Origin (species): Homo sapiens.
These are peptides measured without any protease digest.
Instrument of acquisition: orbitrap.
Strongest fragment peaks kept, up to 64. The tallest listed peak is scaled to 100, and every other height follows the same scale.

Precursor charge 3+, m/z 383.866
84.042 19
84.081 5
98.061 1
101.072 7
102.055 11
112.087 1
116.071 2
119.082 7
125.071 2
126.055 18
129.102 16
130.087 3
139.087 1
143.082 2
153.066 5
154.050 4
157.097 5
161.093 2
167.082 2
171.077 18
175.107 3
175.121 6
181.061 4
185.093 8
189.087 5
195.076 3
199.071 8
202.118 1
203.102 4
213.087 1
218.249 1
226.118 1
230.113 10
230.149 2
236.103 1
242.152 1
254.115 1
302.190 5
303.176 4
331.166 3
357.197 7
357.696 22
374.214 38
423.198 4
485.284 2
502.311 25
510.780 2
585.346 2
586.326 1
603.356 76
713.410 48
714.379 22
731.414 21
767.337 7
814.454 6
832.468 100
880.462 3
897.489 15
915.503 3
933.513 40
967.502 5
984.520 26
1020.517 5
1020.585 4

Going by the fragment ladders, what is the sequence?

The precursor, m/z 383.866 with charge state 3+, has neutral mass 1148.576 Da.

With water plus a proton (19.018) as the starting point, the y ladder from the C-terminus reads:
y1 175.121: +156.103 = R
y2 303.176: +128.055 = Q
y3 374.214: +71.038 = A
y4 502.311: +128.097 = K
y5 603.356: +101.045 = T
y6 731.414: +128.058 = Q
y7 832.468: +101.054 = T
y8 933.513: +101.045 = T
Delta (MH+ - last y): 216.07 = a gap consistent with D + T, or E + S

These steps get as far as [gap 216.07]TTQTKAQR, leaving the gaps open.

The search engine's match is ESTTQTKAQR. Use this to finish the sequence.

216.07 = ES (calculated 216.075)
Peptide mass: 1148.579 Da (calculated).

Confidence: confident, 99%
Annotated peaks:
175.12 → y1 +R
303.18 → y2 +Q
374.21 → y3 +A
502.31 → y4 +K
603.36 → y5 +T
731.41 → y6 +Q
832.47 → y7 +T
933.51 → y8 +T
510.78 → y9(2+) +S
485.28 → y4-NH3
585.35 → y5-H2O
586.33 → y5-NH3
713.41 → y6-H2O
714.38 → y6-NH3
357.70 → y6-NH3(2+)
814.45 → y7-H2O
915.50 → y8-H2O
199.07 → b2-H2O
102.06 → a1
189.09 → a2
175.11 → int TT-CO
185.09 → int TT-H2O
202.12 → int TQ-CO
203.10 → int TT
230.11 → int TQ
230.15 → int TK
84.08 → immonium K-NH3
101.07 → immonium Q
112.09 → immonium R-NH3